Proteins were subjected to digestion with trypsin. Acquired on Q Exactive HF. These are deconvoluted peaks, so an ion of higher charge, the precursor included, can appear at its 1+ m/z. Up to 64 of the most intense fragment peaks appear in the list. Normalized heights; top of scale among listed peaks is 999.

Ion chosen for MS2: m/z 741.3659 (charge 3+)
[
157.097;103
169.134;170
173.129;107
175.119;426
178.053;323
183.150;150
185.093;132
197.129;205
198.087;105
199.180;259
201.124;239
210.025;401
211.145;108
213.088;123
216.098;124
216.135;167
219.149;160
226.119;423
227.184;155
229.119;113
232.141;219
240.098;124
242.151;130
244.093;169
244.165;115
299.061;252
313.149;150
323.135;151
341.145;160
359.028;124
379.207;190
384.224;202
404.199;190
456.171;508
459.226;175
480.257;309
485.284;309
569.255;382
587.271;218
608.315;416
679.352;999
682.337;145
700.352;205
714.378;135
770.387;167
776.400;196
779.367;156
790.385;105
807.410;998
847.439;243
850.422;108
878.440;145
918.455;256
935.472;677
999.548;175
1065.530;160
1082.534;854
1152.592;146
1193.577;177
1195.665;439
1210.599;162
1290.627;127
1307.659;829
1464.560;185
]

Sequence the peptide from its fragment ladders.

The precursor ion (m/z 741.3659, charge 3+) has a neutral mass of 2221.076 Da.

We read the y series from the C-terminus, starting from water plus a proton (19.018):
y1 175.119: +156.101 = R
y2 232.141: +57.022 = G
y3 379.207: +147.066 = F
y4 480.257: +101.050 = T
y5 608.315: +128.058 = Q
y6 679.352: +71.037 = A
y7 807.410: +128.058 = Q
y8 935.472: +128.062 = Q
y9 1082.534: +147.062 = F
y10 1210.599: +128.065 = Q
y11 1307.659: +97.060 = P
Gap between the last y ion and the whole peptide (MH+): 914.42 = a gap (residues unknown)

The b ions, taken from the N-terminus, build up from a proton (1.007):
b? 587.271: +586.264 = a gap (residues unknown)
b? 700.352: +113.081 = L/I

Across the two ladders, b 700.352 to the complement of y 1307.659: 215.08 = maybe N + T, or Q + S; order not shown

These steps get as far as <gap 586.264>L<gap 215.08>PQFQQAQTFGR, leaving the gaps open. Mass does not tell L from I, so L stands for either.

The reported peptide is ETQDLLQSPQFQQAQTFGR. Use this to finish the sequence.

ETQDL accounts for the 586.264 gap (calc. 586.260).
QS accounts for the 215.08 gap (calc. 215.091).
Calculated mass 2221.076 Da; observed 2221.076 Da.

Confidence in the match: 99%
Marked peaks:
679.352  y6
807.410  y7
1082.534  y9
1307.659  y11
935.472  y8
456.171  b4-H2O
175.119  y1
226.119  int. PQ
608.315  y5
569.255  b5-H2O
480.257  y4
201.124  int. DL-CO
232.141  y2
587.271  b5
700.352  b6
379.207  y3
1193.577  y10-NH3
244.093  int. QD
1210.599  y10
341.145  b3-H2O
313.149  int. QSP
682.337  b6-H2O
185.093  int. SP
242.151  int. LQ
1290.627  y11-NH3
216.098  int. QS
213.088  b2-H2O
229.119  int. DL
790.385  y7-NH3
198.087  int. QS-H2O
157.097  int. SP-CO